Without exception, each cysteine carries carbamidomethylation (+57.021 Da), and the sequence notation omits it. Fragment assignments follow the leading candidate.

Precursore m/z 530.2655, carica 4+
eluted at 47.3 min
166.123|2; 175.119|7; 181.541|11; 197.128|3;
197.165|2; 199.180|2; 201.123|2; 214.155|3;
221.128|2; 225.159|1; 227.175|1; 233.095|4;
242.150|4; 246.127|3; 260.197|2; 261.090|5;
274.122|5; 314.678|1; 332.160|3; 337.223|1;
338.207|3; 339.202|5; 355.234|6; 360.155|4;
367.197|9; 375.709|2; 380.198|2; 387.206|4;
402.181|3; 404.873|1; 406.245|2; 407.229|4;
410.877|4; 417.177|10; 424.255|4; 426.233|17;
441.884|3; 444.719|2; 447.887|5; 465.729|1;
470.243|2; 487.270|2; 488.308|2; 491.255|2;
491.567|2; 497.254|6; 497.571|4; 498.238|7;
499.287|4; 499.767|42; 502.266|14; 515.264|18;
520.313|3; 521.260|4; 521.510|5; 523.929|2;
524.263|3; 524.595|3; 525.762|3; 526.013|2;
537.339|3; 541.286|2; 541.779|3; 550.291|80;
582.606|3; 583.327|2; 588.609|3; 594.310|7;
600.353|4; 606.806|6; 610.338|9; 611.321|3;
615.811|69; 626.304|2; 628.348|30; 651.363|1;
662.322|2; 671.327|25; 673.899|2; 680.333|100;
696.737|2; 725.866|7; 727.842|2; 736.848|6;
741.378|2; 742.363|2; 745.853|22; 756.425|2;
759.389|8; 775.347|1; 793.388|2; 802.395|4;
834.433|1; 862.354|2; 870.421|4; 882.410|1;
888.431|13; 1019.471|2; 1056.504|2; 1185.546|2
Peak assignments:
175.119 → y1
497.254 → y4
594.310 → y5
375.709 → y6++
426.233 → y7++
499.767 → y8++
550.291 → y9++
367.197 → y9+++
615.811 → y10++
410.877 → y10+++
680.333 → y11++
745.853 → y12++
497.571 → y12+++
802.395 → y13++
882.410 → y14++
588.609 → y14+++
626.304 → y15+++
242.150 → b2
355.234 → b3
515.264 → b4
628.348 → b5
759.389 → b6
888.431 → b7
1019.471 → b8
834.433 → y7-NH3
491.255 → y8-NH3++
541.286 → y9-H2O++
541.779 → y9-NH3++
606.806 → y10-H2O++
671.327 → y11-H2O++
736.848 → y12-H2O++
793.388 → y13-H2O++
337.223 → b3-H2O
338.207 → b3-NH3
498.238 → b4-NH3
610.338 → b5-H2O
611.321 → b5-NH3
741.378 → b6-H2O
742.363 → b6-NH3
870.421 → b7-H2O
214.155 → a2
487.270 → a4
600.353 → a5
525.762 → parent-H2O++++
526.013 → parent-NH3++++
199.180 → int LL-CO
227.175 → int LL
233.095 → int MT
246.127 → int LC-CO
261.090 → int ME
274.122 → int LC
387.206 → int LLC
Best hit: QLLCLMEMTFTRPANHR
Probability correct: 99%
Mods: only the fixed ones; Error: -0.2 ppm; Share of listed intensity explained: 79%; Cleavages seen: 13 of 16; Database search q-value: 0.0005; Specificity: one end was not made by the enzyme; Order not shown by the fragments: Q1-L2, A14-H16

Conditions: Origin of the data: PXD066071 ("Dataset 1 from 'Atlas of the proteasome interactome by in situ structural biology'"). Sample source (organism): Homo sapiens. Sample details: treatment: in situ SDA crosslinking with UV; fraction: SEC fraction 8. The proteins underwent trypsin digestion. Tandem mass spectra were obtained on Orbitrap Eclipse.